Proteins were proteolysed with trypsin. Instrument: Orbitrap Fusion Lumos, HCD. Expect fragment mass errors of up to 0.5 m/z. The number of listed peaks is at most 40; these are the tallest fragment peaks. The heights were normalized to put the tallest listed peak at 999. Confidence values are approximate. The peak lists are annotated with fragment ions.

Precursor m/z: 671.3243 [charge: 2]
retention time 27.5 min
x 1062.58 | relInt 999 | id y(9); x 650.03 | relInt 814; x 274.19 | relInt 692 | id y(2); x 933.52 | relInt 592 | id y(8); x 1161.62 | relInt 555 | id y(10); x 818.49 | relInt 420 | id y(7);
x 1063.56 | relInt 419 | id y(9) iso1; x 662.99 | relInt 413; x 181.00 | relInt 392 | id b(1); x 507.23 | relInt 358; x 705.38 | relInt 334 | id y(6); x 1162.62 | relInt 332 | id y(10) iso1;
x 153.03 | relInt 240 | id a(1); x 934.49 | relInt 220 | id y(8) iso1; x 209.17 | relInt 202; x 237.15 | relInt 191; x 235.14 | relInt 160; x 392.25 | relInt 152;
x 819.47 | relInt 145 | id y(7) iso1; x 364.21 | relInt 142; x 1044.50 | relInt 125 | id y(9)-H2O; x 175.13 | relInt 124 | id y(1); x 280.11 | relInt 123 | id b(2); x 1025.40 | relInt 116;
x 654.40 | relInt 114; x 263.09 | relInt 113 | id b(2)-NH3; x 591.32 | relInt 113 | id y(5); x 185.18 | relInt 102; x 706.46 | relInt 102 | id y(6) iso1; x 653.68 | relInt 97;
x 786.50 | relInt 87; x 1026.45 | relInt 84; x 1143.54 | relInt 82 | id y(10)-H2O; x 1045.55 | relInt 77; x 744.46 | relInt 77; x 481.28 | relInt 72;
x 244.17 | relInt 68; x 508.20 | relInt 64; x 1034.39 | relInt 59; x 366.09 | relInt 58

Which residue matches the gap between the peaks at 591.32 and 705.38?
A gap of 114.06 fits asparagine (N), residue mass 114.04.

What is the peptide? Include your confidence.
{"[Carbamyl]-HVEDLNTTDVR": 0.85}

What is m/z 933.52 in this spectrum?
At m/z 933.52: y(8), corresponding to the last 8 residues (DLNTTDVR), charge 1+.

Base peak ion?
The ion observed at m/z 1062.58 is y(9). It represents the last 9 residues (EDLNTTDVR), charge 1+.

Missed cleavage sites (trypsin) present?
None present.